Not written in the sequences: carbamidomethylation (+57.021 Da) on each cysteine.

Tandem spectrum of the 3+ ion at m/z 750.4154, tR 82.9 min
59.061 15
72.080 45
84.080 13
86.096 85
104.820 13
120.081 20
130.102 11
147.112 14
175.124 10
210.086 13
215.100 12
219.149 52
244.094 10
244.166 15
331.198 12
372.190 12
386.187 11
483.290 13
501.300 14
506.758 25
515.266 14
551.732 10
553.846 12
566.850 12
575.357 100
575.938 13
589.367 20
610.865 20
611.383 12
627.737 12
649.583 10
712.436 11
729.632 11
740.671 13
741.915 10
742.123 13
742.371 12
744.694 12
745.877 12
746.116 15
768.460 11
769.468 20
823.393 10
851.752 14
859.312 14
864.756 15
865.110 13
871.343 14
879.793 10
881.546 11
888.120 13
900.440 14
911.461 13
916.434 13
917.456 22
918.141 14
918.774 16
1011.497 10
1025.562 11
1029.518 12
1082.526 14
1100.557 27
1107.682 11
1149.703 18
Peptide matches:
  VTGGEVGAASSLAPK[Carbamyl]IGPLGLSPK [40%]
Precursor neutral mass: 2248.224 Da
Fragment annotation:
575.357	y11++
86.096	imm L/I
72.080	imm V
1100.557	b13+
610.865	y12++
1149.703	y11+
244.166	y2+
501.300	y5+
147.112	y1+
483.290	y5-H2O+
84.080	imm K-NH3
916.434	b11+
742.371	b9+
1029.518	b12+
331.198	y3+
768.460	y8+
881.546	y9+
1011.497	b12-H2O+
244.094	int(GGE)

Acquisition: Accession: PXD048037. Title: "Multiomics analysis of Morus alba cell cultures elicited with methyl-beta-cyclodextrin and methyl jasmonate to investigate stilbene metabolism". The sample is from Morus alba. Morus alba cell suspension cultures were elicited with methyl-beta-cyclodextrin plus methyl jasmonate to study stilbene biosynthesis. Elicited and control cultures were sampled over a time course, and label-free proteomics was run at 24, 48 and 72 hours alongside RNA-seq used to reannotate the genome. The sample: material: suspension culture cells; extract: total protein, phenol extraction, tryptic digest. The digesting enzyme was trypsin. The spectra come from 6550 iFunnel Q-TOF LC/MS, and fragmentation was by CID.